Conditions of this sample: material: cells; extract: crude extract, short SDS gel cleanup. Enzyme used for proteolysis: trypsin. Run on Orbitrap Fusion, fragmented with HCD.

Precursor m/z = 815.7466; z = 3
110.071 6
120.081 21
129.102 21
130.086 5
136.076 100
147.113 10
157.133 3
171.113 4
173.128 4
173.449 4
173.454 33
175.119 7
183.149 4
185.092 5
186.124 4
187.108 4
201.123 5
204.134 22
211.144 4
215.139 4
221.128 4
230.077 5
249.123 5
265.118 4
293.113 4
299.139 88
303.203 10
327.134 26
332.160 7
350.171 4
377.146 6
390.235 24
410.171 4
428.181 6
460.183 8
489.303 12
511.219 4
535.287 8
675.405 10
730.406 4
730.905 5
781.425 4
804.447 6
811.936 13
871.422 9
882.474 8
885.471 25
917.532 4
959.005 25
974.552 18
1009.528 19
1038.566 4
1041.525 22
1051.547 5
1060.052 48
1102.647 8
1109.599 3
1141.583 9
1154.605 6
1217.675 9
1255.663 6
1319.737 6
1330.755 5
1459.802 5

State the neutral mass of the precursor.
Subtract 1.00728 from the m/z and multiply the result by 3: 2444.218 Da.

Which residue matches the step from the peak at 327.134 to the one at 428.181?
A gap of 101.047 fits threonine (T), residue mass 101.048.

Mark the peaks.
147.113,y1 +K
204.134,y2 +G
303.203,y3 +V
390.235,y4 +S
489.303,y5 +V
675.405,y7 +SV
804.447,y8 +E
917.532,y9 +L
974.552,y10 +G
1102.647,y11 +K
1217.675,y12 +D
1330.755,y13 +L
1459.802,y14 +E
730.406,y14²⁺
811.936,y15²⁺ +Y
885.471,y16²⁺ +F
959.005,y17²⁺ +F
1009.528,y18²⁺ +T
1060.052,y19²⁺ +T
1141.583,y20²⁺ +Y
327.134,b2 +YY
428.181,b3 +T
129.102,y1-H2O
130.086,y1-NH3
186.124,y2-H2O
187.108,y2-NH3
1051.547,y19-NH3²⁺
410.171,b3-H2O
511.219,b4-H2O
299.139,a2
171.113,int(GL)
221.128,int(TF-CO)
249.123,int(TF)
265.118,int(YT)
293.113,int(YE)
332.160,int(TTF-H2O)
350.171,int(TTF)
120.081,imm F
136.076,imm Y
730.905,y14²⁺ 13C

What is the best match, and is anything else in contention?
YYTTFFYELDKGLESVVSVGK (99%)

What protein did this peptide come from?
Membrane protein insertase YidC (yidC, A0AA86AM83, Sulfurospirillum multivorans), residues 251 to 271.